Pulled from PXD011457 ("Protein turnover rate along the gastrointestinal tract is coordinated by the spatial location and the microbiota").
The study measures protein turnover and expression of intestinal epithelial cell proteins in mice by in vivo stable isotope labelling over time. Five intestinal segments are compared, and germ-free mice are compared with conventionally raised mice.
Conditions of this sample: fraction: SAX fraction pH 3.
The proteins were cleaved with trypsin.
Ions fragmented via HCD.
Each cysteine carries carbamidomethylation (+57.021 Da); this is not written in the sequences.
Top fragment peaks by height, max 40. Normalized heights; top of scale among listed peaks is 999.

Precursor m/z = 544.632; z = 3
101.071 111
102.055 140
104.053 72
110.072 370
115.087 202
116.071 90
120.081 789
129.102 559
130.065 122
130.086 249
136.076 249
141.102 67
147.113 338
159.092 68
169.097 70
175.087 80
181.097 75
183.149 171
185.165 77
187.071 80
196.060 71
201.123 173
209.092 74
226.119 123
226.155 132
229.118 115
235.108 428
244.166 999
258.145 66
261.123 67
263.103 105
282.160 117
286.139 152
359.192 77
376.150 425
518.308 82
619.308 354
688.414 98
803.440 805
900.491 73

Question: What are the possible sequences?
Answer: LRTFLGDPIPYDPK - 99%

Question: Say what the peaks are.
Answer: 120.081 (imm F), 129.102 (y1-18), 130.086 (y1-17), 136.076 (imm Y), 147.113 (y1), 226.155 (y2-18), 244.166 (y2), 261.123 (internal PY), 286.139 (internal LGD), 359.192 (y3), 376.150 (internal PYD), 518.308 (b4), 619.308 (y5), 688.414 (b6), 803.440 (b7), 900.491 (b8)

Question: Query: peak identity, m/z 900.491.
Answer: That's b8 at m/z 900.491, in other words the first 8 residues (LRTFLGDP), charge 1+.

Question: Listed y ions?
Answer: y1, y2, y3 and y5.

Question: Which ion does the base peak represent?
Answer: The ion observed at m/z 244.166 is y2. It represents the last 2 residues (PK), charge 1+.